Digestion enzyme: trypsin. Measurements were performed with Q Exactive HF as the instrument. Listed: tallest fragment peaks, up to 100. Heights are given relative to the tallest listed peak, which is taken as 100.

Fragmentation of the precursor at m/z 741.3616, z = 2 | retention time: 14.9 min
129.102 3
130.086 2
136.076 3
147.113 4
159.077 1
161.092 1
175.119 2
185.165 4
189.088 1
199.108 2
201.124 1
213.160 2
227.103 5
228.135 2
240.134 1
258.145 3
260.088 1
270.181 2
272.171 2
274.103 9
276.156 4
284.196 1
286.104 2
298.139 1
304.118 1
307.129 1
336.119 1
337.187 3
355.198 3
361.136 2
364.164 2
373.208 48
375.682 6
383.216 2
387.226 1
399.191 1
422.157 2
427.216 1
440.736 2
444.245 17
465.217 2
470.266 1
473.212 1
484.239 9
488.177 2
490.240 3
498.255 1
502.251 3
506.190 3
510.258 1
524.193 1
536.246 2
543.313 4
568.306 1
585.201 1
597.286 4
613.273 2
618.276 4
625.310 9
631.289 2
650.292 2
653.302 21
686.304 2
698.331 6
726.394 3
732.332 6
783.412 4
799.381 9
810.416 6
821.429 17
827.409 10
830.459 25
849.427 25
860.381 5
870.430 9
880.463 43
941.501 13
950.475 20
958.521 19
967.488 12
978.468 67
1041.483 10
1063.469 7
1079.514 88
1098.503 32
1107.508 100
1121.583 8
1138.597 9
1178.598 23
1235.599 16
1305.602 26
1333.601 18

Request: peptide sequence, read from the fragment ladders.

Precursor m/z = 741.3616, charge = 2+, neutral mass = 1480.709 Da.

From a start of water plus a proton (19.018), the y ions read from the C-terminal end:
y1 147.113: +128.095 = K
y2 276.156: +129.043 = E
y3 373.208: +97.052 = P
y4 444.245: +71.037 = A
y5 543.313: +99.068 = V
y? 830.459: +287.146 = a mass that would fit M + R, or T + W
y? 958.521: +128.062 = Q
y? 1121.583: +163.062 = Y
y? 1178.598: +57.015 = G
Difference between MH+ and the last y ion: 303.12 = a mass that would fit M(+15.99) + R

Reading the b ions from the N-terminus, with a proton (1.007) as the start:
b2 189.088: +188.081 = a mass that would fit G + M, or S + T
b3 304.118: +115.030 = D
b4 361.136: +57.018 = G
b5 524.193: +163.057 = Y

The steps fix [188.081 Da]DGYQ[287.146 Da]VAPEK, where a mass stands for residues that they leave open.

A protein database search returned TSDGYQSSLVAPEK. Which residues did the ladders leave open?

TS accounts for the 188.081 gap (calc. 188.080).
SSL accounts for the 287.146 gap (calc. 287.148).
Its calculated mass is 1480.705 Da, and the precursor gives 1480.709.

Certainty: confident, 99%
Labelled peaks: y1-H2O at 129.102, y1-NH3 at 130.086, imm. Y at 136.076, y1 at 147.113, a2 at 161.092, b2 at 189.088, y2-H2O at 258.145, int SDG at 260.088, y2 at 276.156, int LVA at 284.196, b3-H2O at 286.104, int APE at 298.139, b3 at 304.118, int DGY at 336.119, y3-H2O at 355.198, b4 at 361.136, y3 at 373.208, int SSLV at 387.226, y4-NH3 at 427.216, y4 at 444.245, b5-H2O at 506.190, b5 at 524.193, y5 at 543.313, y8 at 830.459, y9-NH3 at 941.501, y9 at 958.521, y10 at 1121.583, y11 at 1178.598